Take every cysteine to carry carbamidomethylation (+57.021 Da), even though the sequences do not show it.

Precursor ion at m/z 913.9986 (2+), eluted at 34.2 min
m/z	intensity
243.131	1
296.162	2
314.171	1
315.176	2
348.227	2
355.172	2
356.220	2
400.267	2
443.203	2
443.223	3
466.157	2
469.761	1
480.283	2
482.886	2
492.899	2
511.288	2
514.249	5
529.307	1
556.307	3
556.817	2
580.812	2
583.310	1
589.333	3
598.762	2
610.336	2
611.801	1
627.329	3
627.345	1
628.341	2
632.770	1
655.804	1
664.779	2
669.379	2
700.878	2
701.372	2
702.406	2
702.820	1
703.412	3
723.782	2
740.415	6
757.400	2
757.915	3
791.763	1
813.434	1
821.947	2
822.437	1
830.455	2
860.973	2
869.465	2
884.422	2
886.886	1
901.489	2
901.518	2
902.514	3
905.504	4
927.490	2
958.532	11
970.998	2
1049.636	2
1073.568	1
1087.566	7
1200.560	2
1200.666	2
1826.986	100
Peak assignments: y_5 589.333, y_6 +I 702.406, y_8 +AQ 901.518, y_9 +G 958.532, y_10 +E 1087.566, y_11 +L 1200.666, y_13 2+ +EA 700.878, y_14 2+ +L 757.400, y_15 2+ +E 821.947, b_3 +IAE 314.171, b_5 +LE 556.307, b_6 +A 627.329, b_7 +L 740.415, b_8 +E 869.465, y_7-NH3 813.434, y_12-H2O 2+ 627.345, b_3-H2O 296.162, prec 1826.986, internal NEAK 443.223
Possible peptides:
1. IAELEALEGAQINEAKK 99%
Modifications: none
Chemical formula: C79H135N21O28
Monoisotopic mass: 1825.9785 Da
Error: +2.2 ppm
Bonds covered: 10 of 16
Protein match: Tyrosine--tRNA ligase (tyrS, B8GWL9)
Location: 287-303
Taxon: Caulobacter vibrioides
Precursor neutral mass: 1825.983 Da
Residues whose order the peaks leave open: I1-A2, A10-Q11, N13-K17

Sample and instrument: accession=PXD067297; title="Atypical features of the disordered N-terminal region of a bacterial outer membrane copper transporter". Sampled organism(s): Caulobacter vibrioides NA1000. The sample: strain: NA1000; medium: PYE. Peptides were generated by digestion with trypsin. Acquisition instrument: timsTOF Pro.